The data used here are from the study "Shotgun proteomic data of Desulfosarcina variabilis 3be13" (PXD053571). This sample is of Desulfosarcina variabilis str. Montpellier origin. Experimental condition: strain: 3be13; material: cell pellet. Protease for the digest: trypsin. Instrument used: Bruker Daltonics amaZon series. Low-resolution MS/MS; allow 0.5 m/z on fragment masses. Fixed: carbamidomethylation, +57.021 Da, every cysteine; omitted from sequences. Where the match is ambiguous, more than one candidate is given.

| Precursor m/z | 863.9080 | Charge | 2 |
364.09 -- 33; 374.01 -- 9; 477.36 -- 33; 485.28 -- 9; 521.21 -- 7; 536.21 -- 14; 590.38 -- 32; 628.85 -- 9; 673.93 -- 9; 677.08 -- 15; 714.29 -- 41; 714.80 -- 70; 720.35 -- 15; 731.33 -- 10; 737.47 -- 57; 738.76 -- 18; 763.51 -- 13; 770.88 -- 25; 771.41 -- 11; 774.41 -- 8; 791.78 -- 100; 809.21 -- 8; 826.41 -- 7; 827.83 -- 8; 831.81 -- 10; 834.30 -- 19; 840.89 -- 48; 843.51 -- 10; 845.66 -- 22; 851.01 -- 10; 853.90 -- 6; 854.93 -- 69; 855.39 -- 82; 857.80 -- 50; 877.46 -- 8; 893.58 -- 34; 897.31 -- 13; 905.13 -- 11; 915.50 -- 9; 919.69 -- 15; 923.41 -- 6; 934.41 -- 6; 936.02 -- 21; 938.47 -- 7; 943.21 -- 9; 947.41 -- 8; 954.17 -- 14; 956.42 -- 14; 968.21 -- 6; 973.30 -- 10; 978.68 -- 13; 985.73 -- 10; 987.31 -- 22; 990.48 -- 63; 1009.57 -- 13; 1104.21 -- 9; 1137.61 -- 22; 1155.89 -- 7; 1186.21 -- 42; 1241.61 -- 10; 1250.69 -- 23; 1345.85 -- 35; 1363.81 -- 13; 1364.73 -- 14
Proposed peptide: DALSQGM(+15.99)DGVFLLGCK
Match confidence: confident, 99%
Calculated mass: 1725.8066 Da; Intensity explained: 38%; Backbone bonds with an ion: 7 of 15; Precursor neutral mass: 1725.801 Da; Residues the ladder does not order: D1-A2, S4-D8, G9-V10, G14-K16
Peak assignments:
precursor-18(2+) 855.39
y13(2+) 714.80
b10 990.48
y6 737.47
y8 893.58
y3 364.09
y4 477.36
y5 590.38
y14(2+) 770.88
b12 1250.69
b11 1137.61
b8 834.30
y6-17 720.35
b13 1363.81